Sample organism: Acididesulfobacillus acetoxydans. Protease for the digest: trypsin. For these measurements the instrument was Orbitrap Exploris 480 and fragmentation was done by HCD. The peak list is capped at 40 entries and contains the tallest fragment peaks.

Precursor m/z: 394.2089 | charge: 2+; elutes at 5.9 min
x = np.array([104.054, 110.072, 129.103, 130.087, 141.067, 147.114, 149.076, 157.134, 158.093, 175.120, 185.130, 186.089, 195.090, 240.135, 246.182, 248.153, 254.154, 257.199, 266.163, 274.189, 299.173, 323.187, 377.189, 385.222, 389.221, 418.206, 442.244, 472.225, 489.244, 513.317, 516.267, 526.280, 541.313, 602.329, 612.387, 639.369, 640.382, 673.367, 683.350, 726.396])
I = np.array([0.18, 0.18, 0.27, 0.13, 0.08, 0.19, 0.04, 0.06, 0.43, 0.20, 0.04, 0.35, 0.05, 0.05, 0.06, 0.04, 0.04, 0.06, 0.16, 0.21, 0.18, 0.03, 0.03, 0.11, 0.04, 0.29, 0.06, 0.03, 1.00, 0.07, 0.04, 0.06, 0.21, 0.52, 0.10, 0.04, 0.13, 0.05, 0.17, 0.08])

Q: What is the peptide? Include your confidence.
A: NAIAGADR (very strong)

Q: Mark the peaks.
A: 175.12: y1, 418.21: y4, 489.24: y5, 602.33: y6, 673.37: y7, 186.09: b2, 299.17: b3, 158.09: a2, 157.13: int AI-CO, 185.13: int AI